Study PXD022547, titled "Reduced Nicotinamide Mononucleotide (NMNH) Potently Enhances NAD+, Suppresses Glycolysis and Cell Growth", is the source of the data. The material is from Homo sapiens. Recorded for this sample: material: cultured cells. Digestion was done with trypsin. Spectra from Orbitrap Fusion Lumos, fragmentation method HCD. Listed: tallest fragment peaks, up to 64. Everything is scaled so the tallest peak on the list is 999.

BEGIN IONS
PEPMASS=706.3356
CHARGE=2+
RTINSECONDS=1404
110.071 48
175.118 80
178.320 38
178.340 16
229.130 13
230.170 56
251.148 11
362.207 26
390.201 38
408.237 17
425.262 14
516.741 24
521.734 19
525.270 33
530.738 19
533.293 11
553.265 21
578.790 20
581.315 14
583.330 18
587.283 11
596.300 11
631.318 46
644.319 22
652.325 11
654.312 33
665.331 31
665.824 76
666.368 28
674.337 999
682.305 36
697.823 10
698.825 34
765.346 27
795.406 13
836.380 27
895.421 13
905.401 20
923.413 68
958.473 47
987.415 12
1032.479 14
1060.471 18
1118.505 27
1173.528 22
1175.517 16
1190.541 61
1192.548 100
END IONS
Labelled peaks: 110.071 (immonium H), 175.118 (y1), 230.170 (tag ion), 362.207 (a1), 390.201 (b1), 408.237 (y3-17), 425.262 (y3), 525.270 (a2), 553.265 (b2), 583.330 (y5), 654.312 (a3), 666.368 (y6-64), 674.337 (parent-64^2), 682.305 (b3), 697.823 (parent-17^2), 765.346 (b4-64), 795.406 (y7-64), 836.380 (b5-64), 923.413 (b6-64), 958.473 (y8-64), 987.415 (b6), 1060.471 (b7-64)
Sequence: (tmt)-C(cam)YEM(ox)ASHLR
How sure: secure, 99%
Competing matches: none
Mods: a TMT 6/10/11-plex tag on the N-terminus, carbamidomethylation on C1 and oxidation on M4; Calculated monoisotopic mass: 1410.6587 Da; Mass error: -1.5 ppm; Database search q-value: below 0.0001; Organism: Homo sapiens; Measured neutral mass: 1410.657 Da